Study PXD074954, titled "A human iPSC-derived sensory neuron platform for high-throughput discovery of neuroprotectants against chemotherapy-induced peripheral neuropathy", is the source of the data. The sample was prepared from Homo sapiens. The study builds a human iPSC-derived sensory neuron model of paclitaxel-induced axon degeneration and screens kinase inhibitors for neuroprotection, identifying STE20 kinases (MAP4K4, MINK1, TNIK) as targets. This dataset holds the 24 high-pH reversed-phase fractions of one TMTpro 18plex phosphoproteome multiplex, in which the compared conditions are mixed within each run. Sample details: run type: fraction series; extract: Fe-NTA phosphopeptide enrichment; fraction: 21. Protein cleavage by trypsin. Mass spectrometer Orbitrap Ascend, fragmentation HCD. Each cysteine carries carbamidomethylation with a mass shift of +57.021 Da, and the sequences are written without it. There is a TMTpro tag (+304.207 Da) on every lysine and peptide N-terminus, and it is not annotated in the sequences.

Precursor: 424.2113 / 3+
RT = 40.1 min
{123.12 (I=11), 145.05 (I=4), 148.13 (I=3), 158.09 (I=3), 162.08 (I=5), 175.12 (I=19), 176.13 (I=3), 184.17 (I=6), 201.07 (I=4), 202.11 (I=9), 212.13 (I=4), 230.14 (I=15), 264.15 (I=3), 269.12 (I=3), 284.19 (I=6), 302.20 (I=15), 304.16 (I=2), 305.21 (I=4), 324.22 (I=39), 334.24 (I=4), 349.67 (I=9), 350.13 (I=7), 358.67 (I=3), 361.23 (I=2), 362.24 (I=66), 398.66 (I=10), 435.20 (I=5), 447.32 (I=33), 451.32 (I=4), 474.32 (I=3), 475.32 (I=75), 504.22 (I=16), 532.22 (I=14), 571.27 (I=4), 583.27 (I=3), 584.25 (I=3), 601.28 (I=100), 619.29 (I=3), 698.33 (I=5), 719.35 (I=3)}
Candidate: GLPPS[+79.9663]MER (secure)
Modified residues: phosphorylation on S5
Elemental formula: C45[13C]7H89N12[15N]2O18PS
Monoisotopic mass: 1269.6113 Da
Explained intensity: 67%
Protein: RNA-binding motif protein, X chromosome (RBMX, P38159)
Measured neutral mass: 1269.612 Da
Residues whose order the peaks leave open: P4-S5
Annotated peaks:
158.09 → y1-17
175.12 → y1
304.16 → y2
305.21 → whole tag
334.24 → a1
349.67 → y6-98^2
350.13 → y5^2
362.24 → b1
398.66 → y6^2
435.20 → y3
447.32 → a2
475.32 → b2
504.22 → y4-98
601.28 → y5-98
698.33 → y6-98